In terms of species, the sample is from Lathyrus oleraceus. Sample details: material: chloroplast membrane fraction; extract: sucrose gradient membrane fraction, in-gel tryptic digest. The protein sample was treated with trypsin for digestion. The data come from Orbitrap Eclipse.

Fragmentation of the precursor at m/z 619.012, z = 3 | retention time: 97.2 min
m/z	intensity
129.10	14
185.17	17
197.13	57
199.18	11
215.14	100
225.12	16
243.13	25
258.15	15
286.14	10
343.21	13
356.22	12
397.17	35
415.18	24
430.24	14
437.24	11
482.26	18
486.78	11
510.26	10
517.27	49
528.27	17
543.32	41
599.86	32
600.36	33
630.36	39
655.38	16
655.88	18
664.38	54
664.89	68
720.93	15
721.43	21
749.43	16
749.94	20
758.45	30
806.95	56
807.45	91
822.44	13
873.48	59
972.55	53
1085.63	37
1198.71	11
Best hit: ELN[Deamidated]GIEILVDKLSSPAR
ID confidence: 0.98
PTMs: deamidation on N3 | Calculated monoisotopic mass: 1854.0098 Da | Cleavages seen: 13 of 16 | Order not fixed by the main ion series: E1-L2, P15-R17
Annotated peaks: {"y_3": 343.21, "y_4": 430.24, "y_5": 517.27, "y_6": 630.36, "y_7": 758.45, "y_8": 873.48, "y_8 2+": 437.24, "y_9": 972.55, "y_9 2+": 486.78, "y_10": 1085.63, "y_10 2+": 543.32, "y_11": 1198.71, "y_11 2+": 599.86, "y_12 2+": 664.38, "y_13 2+": 720.93, "y_14 2+": 749.43, "y_15 2+": 806.95, "b_2": 243.13, "b_4": 415.18, "b_5": 528.27, "y_12-H2O 2+": 655.38, "b_2-H2O": 225.12, "b_4-H2O": 397.17, "b_5-H2O": 510.26, "a_2": 215.14, "internal LN[Deamidated]G": 286.14, "internal IEI": 356.22, "y_11 2+ isotope": 600.36, "y_12-H2O 2+ isotope": 655.88, "y_12 2+ isotope": 664.89, "y_13 2+ isotope": 721.43, "y_14 2+ isotope": 749.94, "y_15 2+ isotope": 807.45}